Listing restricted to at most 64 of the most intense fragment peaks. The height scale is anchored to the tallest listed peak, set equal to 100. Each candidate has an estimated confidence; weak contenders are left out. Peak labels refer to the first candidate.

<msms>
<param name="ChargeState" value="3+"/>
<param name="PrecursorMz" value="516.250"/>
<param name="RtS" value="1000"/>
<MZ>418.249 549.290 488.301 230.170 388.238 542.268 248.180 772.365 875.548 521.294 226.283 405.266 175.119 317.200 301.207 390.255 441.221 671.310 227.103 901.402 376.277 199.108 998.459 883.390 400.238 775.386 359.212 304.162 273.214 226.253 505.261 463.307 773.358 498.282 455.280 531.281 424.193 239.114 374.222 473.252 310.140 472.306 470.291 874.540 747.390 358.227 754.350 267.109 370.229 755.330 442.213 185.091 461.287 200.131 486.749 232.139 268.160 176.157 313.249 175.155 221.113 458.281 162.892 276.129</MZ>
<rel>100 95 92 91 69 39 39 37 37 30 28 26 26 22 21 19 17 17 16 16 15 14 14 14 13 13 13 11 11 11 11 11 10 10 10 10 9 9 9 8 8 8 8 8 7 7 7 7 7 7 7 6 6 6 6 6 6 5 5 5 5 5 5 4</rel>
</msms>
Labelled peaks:
y1 +R: 175.119
y2 +E: 304.162
y3 +H: 441.221
y3²⁺: 221.113
y4 +T: 542.268
y5 +E: 671.310
y6 +T: 772.365
y7 +E: 901.402
y8 +P: 998.459
b1 +(+229.16)-S: 317.200
b2 +T: 418.249
b3 +M: 549.290
b5 +PE: 775.386
y3-NH3: 424.193
y6-H2O: 754.350
y6-NH3: 755.330
y7-H2O: 883.390
b2-H2O: 400.238
b3-H2O: 531.281
a2: 390.255
a3: 521.294
a5: 747.390
internal PE-CO: 199.108
internal PE: 227.103
internal TH: 239.114
internal HE: 267.109
tag ion: 230.170
Peptide candidates:
1) (+229.16)-STMPETETHER - confident
Modified residues: a TMT 6/10/11-plex tag on the N-terminus
Elemental formula: C60[13C]4H104N17[15N]O24S
Calculated monoisotopic mass: 1545.7296 Da
Share of listed intensity explained: 55%
Bonds covered: 10 of 10
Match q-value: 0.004
Protein: tRNA (guanine(37)-N(1))-methyltransferase (TRMT5, Q32P41)
Location: 58-68
Observed mass: 1545.728 Da
Termini: one end was not made by the enzyme
Order not shown by the fragments: none

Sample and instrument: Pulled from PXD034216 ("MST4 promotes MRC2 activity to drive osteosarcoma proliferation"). The sample was obtained from Homo sapiens. Conditions of this sample: strain: SaOS-2; material: osteosarcoma cells; tmt mix: MST4 overexpression and empty vector control, three replicates each. Proteins were proteolysed with trypsin. Acquisition: HCD on Orbitrap Fusion.